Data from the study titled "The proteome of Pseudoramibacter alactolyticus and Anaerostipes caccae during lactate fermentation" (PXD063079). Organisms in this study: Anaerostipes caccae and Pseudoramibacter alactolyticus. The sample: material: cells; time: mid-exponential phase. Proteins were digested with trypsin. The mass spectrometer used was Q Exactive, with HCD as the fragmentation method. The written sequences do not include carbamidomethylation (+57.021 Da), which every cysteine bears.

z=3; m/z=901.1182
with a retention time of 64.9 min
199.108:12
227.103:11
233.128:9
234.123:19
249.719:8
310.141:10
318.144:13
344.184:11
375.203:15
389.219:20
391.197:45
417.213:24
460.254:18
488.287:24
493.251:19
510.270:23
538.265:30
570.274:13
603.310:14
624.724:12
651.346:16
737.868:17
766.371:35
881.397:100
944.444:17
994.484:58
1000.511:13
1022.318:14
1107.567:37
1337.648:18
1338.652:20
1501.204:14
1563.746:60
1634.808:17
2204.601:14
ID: LYNFIPYGVAPETELIDYDAIER - 99%
Mods: none; Molecular formula: C126H185N27O39; Monoisotopic mass: 2700.3323 Da; Error: +0.2 ppm; Matched intensity: 75%; Cleavages seen: 12 of 22; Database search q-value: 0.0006; Precursor neutral mass: 2700.333 Da
Peaks accounted for:
199.108 internal PE-CO
227.103 internal PE
318.144 internal PYG
344.184 internal TEL
375.203 internal NFI
391.197 b3
417.213 internal PYGV
488.287 y4
510.270 a4
538.265 b4
570.274 internal PETEL
603.310 y5
651.346 b5
766.371 y6
881.397 y7
994.484 y8
1107.567 y9
1337.648 y11
1338.652 y11 13C
1563.746 y13
1634.808 y14